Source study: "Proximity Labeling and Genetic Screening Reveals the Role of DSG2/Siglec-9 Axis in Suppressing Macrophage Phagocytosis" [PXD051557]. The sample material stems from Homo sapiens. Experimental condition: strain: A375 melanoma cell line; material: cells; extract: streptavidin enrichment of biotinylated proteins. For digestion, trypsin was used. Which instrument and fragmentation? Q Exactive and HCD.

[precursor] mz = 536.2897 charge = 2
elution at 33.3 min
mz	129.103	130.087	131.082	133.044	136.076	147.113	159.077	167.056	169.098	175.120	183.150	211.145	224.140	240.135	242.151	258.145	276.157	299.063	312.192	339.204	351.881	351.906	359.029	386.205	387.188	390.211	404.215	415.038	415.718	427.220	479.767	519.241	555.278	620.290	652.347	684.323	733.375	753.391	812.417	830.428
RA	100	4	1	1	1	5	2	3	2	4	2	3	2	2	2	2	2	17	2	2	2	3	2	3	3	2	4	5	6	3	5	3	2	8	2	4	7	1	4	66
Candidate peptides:
#1 (+42.01)-AKPLTDQEK	firm, 99%
Modified residues: acetylation on the N-terminus | Formula: C46H78N12O17 | Explained intensity: 83% | Neutral mass: 1070.565 Da | Order not fixed by the main ion series: none
Assignments: 129.10 y1-18, 830.43 y7, 620.29 y5, 733.38 y6, 415.72 y7^2, 479.77 y8^2, 147.11 y1, 684.32 internal PLTDQE, 404.22 y3, 812.42 y7-18, 130.09 y1-17, 519.24 y4, 211.15 internal PL, 387.19 y3-17, 427.22 internal PLTD, 386.21 y3-18, 555.28 internal PLTDQ, 183.15 internal PL-28, 339.20 b3, 224.14 b2-18, 258.15 y2-18, 242.15 b2, 276.16 y2, 312.19 internal PLT